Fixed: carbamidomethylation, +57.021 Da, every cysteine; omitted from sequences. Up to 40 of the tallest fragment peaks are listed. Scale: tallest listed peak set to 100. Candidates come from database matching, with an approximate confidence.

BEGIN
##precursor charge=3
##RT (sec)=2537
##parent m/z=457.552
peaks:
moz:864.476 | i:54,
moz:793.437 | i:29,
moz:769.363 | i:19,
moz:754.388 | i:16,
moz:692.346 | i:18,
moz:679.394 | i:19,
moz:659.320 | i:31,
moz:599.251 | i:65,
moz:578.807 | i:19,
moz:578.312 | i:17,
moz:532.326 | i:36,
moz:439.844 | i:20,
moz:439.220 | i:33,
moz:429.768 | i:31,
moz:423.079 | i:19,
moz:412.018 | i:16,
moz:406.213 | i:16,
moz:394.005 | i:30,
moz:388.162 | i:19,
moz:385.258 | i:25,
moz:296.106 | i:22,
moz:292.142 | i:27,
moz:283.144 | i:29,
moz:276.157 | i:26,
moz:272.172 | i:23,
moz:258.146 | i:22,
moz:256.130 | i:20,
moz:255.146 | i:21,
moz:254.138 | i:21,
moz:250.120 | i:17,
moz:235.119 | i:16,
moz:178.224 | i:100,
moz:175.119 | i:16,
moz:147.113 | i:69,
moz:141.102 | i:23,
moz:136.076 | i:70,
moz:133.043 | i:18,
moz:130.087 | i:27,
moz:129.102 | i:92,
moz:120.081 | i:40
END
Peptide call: SYHTLGLCYEK [0.99]
Elemental formula: C61H91N15O19S
Calculated mass: 1369.6336 Da
Bonds covered: 7 of 10
Source protein: Myosin-specific chaperone UNC, putative (PBANKA_1023000, A0A509AL13)
Location: 127-137
Species: Plasmodium berghei
Residues the ladder does not order: S1-H3, T4-L5
Explained peaks: 147.113 [y1]; 276.157 [y2]; 439.220 [y3]; 599.251 [y4]; 769.363 [y6]; 388.162 [b3]; 659.320 [b6]; 129.102 [y1-H2O]; 130.087 [y1-NH3]; 258.146 [y2-H2O]; 754.388 [b7-H2O]; 133.043 [C(cam) immonium]; 136.076 [Y immonium]

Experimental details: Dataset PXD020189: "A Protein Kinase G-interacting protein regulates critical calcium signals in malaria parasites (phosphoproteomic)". Taxon: Plasmodium berghei ANKA. The study examines how the cGMP-dependent protein kinase PKG controls calcium signals in malaria parasites through its partner protein ICM1. Phosphoproteomic analysis in Plasmodium berghei gametocytes maps a densely phosphorylated ICM1 region whose phosphorylation depends on PKG activity. Recorded for this sample: strain: ANKA. The protein sample was treated with trypsin for digestion. The spectra were recorded on Orbitrap Fusion Lumos.